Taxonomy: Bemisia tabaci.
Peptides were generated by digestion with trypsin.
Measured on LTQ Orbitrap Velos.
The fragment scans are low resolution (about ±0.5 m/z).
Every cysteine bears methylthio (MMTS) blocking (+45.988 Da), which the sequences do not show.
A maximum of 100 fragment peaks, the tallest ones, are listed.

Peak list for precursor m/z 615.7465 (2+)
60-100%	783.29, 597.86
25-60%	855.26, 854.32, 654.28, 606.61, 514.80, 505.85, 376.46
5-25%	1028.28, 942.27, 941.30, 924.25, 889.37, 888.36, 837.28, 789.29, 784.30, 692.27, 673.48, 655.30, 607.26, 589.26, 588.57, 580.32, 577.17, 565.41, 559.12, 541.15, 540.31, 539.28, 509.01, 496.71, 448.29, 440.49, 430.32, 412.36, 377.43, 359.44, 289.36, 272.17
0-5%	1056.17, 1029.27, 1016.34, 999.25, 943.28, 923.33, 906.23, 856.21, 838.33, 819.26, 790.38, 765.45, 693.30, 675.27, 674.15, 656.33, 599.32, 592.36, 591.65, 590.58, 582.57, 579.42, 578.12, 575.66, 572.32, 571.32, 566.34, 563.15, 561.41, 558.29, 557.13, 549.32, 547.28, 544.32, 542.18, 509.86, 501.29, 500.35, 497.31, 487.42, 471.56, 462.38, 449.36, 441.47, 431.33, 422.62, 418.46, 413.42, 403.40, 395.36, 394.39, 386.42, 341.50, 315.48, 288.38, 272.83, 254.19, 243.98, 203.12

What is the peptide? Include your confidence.
DSSSAEDYSGGR - 0.99

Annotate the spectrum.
{"783.29": "y7", "654.28": "y6", "606.61": "parent-18^2+", "505.85": "y10-18^2+", "514.80": "y10^2+", "854.32": "y8", "376.46": "y4", "539.28": "y5", "784.30": "y7 M+1", "941.30": "y9", "577.17": "b6", "430.32": "b5-18", "448.29": "b5", "1028.28": "y10", "655.30": "y6 M+1", "289.36": "y3", "692.27": "b7", "559.12": "b6-18", "377.43": "y4 M+1", "540.31": "y5 M+1", "674.15": "b7-18", "1029.27": "y10 M+1", "203.12": "b2", "578.12": "b6 M+1", "449.36": "b5 M+1", "999.25": "b10", "693.30": "b7 M+1", "923.33": "y9-18", "431.33": "b5-18 M+1"}

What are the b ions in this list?
b2, b5, b6, b7 and b10.

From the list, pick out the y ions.
y3, y4, y5, y6, y7, y8, y9 and y10.

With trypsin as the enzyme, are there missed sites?
No, none.